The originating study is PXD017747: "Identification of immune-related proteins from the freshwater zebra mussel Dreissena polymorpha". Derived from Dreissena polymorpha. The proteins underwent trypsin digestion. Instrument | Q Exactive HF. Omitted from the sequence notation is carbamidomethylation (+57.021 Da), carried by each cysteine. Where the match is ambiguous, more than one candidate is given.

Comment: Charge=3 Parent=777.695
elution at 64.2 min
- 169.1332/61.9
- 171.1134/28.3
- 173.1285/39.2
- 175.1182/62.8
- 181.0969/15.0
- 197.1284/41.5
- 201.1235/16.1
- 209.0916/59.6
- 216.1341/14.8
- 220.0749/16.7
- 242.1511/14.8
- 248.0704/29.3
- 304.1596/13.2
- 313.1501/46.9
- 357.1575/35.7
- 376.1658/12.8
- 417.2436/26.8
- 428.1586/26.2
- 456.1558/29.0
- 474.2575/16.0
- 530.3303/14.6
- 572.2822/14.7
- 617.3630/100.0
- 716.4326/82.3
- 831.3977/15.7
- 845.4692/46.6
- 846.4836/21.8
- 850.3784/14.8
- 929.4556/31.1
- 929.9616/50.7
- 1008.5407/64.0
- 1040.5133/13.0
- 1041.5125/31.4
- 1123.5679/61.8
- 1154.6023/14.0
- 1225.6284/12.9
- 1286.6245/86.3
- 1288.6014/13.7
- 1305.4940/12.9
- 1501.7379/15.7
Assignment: EPSCPVCSKYDYEVSLLER
How sure: 99%
Modified residues: only the fixed ones
Molecular formula: C100H155N25O35S2
Matched intensity: 79%
Bond coverage: 13 of 18
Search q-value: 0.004
Precursor neutral mass: 2330.063 Da
Residues whose order the peaks leave open: E1-C4, P5-V6, S8-K9
Assignments: 175.1182 -> y1; 304.1596 -> y2; 417.2436 -> y3; 530.3303 -> y4; 617.3630 -> y5; 716.4326 -> y6; 845.4692 -> y7; 1008.5407 -> y8; 1123.5679 -> y9; 1286.6245 -> y10; 1501.7379 -> y12; 831.3977 -> y13++; 929.4556 -> y15++; 209.0916 -> b2-H2O; 456.1558 -> b4-H2O; 169.1332 -> PV-CO internal; 173.1285 -> SL-CO internal; 197.1284 -> PV internal; 201.1235 -> SL internal; 216.1341 -> SK internal; 220.0749 -> SC-CO internal; 248.0704 -> SC internal; 357.1575 -> CPV internal; 376.1658 -> CSK internal; 572.2822 -> PVCSK internal; 929.9616 -> y15++ iso1